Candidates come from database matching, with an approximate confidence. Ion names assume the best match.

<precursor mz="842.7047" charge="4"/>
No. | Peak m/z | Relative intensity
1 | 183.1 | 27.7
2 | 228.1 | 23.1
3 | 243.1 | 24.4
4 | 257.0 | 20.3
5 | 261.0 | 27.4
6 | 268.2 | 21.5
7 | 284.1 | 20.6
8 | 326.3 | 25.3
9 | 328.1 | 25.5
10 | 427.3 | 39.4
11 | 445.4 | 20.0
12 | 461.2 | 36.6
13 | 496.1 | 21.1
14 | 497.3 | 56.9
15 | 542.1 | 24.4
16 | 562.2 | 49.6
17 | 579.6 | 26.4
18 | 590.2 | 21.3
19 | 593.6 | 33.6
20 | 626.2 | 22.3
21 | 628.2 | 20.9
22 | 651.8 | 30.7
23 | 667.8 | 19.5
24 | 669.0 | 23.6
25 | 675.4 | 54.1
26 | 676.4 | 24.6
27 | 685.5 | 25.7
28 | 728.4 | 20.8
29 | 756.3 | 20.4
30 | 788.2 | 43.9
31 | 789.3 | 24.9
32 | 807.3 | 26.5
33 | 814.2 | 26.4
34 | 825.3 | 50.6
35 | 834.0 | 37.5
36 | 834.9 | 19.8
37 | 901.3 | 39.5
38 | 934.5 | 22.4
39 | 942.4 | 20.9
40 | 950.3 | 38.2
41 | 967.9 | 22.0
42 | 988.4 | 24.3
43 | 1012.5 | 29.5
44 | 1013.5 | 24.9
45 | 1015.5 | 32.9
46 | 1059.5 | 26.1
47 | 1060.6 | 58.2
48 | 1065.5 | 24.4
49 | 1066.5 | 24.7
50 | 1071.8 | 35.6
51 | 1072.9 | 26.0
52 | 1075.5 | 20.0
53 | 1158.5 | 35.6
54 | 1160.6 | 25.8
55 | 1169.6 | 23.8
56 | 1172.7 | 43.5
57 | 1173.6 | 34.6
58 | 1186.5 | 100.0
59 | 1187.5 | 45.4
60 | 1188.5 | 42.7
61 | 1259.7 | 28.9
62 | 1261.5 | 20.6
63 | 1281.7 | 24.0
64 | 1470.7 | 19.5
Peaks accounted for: y2-H2O at 257.0, b3-H2O at 284.1, y3 at 461.2, y4 at 562.2, b10²⁺ at 593.6, y5 at 675.4, y5 13C at 676.4, b13²⁺ at 756.3, y6 at 788.2, y6 13C at 789.3, b14²⁺ at 807.3, y15²⁺ at 814.2, y7 or b8 at 901.3, b17²⁺ at 950.3, a9 at 1059.5, y28³⁺ at 1066.5, y9 at 1071.8, y9 13C at 1072.9, y10 at 1158.5, b10 at 1186.5, b10 13C at 1187.5, y11 at 1259.7, b24-H2O²⁺ at 1281.7
Leading candidate: LGMAPFHFWVPEVTQGTPLTSGLLLLTWQK
Match confidence: strong
Modified residues: none
Precursor mass error: +1.7 ppm
Bond coverage: 13 of 29
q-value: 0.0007
Protein match: NADH-ubiquinone oxidoreductase chain 2 (MT-ND2, P03891)
Position in protein: 106-135
Observed mass: 3366.790 Da
Residues the ladder does not order: L1-G2, M3-V10, P11-V13, G16-T17, P18-L19, G22-L24, W28-K30

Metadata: The biological material was derived from Homo sapiens. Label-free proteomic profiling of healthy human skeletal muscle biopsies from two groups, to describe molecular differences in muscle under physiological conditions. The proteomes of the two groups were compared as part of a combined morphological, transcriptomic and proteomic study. Protein digestion was performed with trypsin. Fragmentation: HCD; instrument: Orbitrap Fusion Lumos. Expect fragment mass errors of up to 0.5 m/z.